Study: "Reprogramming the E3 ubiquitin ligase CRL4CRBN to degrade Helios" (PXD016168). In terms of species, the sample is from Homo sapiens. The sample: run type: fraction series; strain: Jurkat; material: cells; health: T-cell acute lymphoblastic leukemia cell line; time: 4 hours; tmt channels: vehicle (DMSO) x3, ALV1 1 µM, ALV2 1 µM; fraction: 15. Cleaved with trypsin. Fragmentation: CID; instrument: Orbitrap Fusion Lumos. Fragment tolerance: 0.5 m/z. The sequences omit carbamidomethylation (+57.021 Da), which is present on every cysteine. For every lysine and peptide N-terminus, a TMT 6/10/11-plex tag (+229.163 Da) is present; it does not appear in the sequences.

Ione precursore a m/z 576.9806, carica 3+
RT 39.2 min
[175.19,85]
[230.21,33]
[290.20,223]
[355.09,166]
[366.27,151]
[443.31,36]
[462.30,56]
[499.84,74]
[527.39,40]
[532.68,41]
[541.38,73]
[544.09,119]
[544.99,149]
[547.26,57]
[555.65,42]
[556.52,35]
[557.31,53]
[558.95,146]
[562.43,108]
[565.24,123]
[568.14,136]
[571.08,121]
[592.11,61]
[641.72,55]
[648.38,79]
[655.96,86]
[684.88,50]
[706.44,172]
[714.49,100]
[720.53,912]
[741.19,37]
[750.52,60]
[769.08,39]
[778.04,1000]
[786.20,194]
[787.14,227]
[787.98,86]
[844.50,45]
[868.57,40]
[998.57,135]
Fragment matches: b(12)++ 778.04 | b(11)++ 720.53 | y(2) 290.20 | b(4)++ 366.27 | y(9) 998.57 | precursor-H2O+++ 571.08 | b(4)-NH3 714.49 | b(10)++ 655.96 | y(1) 175.19 | y(5) 648.38 | y(9)++ 499.84 | b(8)++ 541.38 | b(9)++ 592.11 | y(4) 547.26 | b(2) 462.30 | b(3)-H2O 557.31 | y(12)++ 684.88 | y(7) 844.50 | b(6)-NH3 868.57 | b(12)-H2O++ 769.08 | b(6)++ 443.31
Likeliest peptide: MTLRPGPVTQEDR (almost certain)
Chemical formula: C70[13C]4H126N21[15N]O23S; Intensity explained: 64%; Bond coverage: 9 of 12; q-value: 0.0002; Species: Homo sapiens